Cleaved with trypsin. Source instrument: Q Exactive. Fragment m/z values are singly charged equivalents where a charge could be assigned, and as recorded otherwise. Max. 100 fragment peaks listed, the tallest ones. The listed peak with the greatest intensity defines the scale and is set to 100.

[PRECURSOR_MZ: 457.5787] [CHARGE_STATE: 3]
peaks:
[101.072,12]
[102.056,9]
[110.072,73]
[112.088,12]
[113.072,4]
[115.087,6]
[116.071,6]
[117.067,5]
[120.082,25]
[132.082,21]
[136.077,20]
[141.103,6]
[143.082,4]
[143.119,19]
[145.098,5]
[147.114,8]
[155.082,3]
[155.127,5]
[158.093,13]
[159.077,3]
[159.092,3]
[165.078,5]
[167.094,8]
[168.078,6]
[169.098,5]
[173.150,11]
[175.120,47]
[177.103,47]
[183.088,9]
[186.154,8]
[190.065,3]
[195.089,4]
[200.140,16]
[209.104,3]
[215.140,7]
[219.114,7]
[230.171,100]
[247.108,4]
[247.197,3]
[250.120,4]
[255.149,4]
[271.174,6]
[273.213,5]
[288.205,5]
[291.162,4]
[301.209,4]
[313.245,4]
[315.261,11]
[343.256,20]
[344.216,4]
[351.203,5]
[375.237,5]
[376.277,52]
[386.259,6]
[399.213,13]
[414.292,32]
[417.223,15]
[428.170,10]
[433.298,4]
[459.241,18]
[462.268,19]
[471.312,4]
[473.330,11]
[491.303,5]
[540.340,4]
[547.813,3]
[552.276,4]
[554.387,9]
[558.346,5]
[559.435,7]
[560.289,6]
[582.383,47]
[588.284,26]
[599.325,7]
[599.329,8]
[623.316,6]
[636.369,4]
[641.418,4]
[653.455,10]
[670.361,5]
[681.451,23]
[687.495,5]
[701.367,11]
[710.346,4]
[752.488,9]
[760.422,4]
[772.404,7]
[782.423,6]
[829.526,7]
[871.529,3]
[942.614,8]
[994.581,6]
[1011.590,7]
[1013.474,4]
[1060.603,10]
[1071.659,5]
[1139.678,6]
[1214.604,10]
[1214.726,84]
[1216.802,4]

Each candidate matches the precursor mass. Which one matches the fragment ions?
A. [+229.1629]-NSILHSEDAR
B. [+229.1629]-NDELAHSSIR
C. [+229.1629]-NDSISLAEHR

B fits best. b and y ion matches: 2 for A, 11 for B and 3 for C.

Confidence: confident
Fragment matches:
- 102.056: imm(E)
- 110.072: imm(H)
- 112.088: imm(R-NH3)
- 158.093: y1-NH3
- 175.120: y1
- 230.171: whole tag
- 271.174: y2-NH3
- 288.205: y2
- 291.162: y5-H2O 2+
- 344.216: b1
- 375.237: y3
- 459.241: b2
- 462.268: y4
- 560.289: a3
- 588.284: b3
- 599.325: y5
- 670.361: y6
- 701.367: b4
- 772.404: b5